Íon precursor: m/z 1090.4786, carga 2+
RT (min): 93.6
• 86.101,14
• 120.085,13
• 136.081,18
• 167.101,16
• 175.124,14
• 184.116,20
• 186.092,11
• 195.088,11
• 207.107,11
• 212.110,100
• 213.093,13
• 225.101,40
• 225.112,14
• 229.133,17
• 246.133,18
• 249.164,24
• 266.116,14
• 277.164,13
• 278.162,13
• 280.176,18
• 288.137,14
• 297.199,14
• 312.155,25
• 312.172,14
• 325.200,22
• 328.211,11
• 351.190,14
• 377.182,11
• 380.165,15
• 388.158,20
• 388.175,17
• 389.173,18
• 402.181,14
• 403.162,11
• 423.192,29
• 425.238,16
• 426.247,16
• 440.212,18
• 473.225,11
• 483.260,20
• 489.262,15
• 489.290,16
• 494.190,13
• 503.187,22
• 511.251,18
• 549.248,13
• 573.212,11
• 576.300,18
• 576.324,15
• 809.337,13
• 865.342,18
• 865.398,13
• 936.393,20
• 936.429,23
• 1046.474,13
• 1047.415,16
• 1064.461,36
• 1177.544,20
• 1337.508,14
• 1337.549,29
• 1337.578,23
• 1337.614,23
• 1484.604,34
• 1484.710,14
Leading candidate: ANPNIDAFC[Carbamidomethyl]IQAC[Carbamidomethyl]ESSGGLR
Confidence: confident
Chemical formula: C89H142N28O32S2
Theoretical neutral mass: 2178.9786 Da
Intensity explained: 29%
Protein match: Uncharacterized aminotransferase HP_0736 (HP_0736, O25436)
Observed mass: 2178.943 Da
Fragment ions: {"120.09": "imm. F", "175.12": "y1", "186.09": "b2", "266.12": "b3-NH3", "328.21": "y3-NH3", "380.17": "b4-NH3", "402.18": "internal C[Carbamidomethyl]IQ", "440.21": "internal PNID", "473.23": "internal C[Carbamidomethyl]IQA", "489.29": "y5", "511.25": "internal PNIDA", "549.25": "internal FC[Carbamidomethyl]IQ", "576.30": "y6", "865.40": "y8", "936.43": "y9", "1046.47": "y10-H2O", "1047.42": "y10-NH3", "1064.46": "y10", "1177.54": "y11", "1337.58": "y12", "1484.71": "y13"}

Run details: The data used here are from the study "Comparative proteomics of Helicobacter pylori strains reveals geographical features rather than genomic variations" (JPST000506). Sample conditions: organism: Helicobacter pylori. Proteins were subjected to digestion with trypsin.